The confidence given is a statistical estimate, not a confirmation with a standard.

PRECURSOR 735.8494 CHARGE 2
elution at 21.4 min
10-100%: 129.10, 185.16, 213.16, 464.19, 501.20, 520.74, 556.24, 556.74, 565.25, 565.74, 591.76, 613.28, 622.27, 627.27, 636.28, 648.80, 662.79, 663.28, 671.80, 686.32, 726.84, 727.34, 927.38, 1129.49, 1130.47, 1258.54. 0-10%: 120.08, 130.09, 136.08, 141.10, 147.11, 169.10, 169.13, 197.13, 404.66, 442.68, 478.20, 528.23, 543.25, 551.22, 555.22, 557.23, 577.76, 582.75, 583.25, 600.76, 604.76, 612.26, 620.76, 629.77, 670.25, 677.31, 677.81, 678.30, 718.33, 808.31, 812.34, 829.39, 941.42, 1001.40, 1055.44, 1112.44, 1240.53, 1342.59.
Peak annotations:
* 147.11 = y1 +K
* 1129.49 = y10
* 565.25 = y10^2+
* 1258.54 = y11 +E
* 629.77 = y11^2+
* 686.32 = y12^2+ +L
* 213.16 = b2 +VL
* 808.31 = b7
* 129.10 = y1-H2O
* 130.09 = y1-NH3
* 941.42 = y8-NH3
* 1055.44 = y9-NH3
* 528.23 = y9-NH3^2+
* 556.24 = y10-H2O^2+
* 556.74 = y10-NH3^2+
* 1240.53 = y11-H2O
* 620.76 = y11-H2O^2+
* 677.31 = y12-H2O^2+
* 677.81 = y12-NH3^2+
* 185.16 = a2
* 726.84 = parent-H2O^2+
* 727.34 = parent-NH3^2+
* 120.08 = immonium F
Assignment: VLEGNEQFINAAK + a calcium ion in place of two protons (+37.947 Da) (site open) - about even
Neutral mass: 1469.684 Da

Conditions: Protease: trypsin. Note that the data were acquired on Q Exactive HF with HCD fragmentation.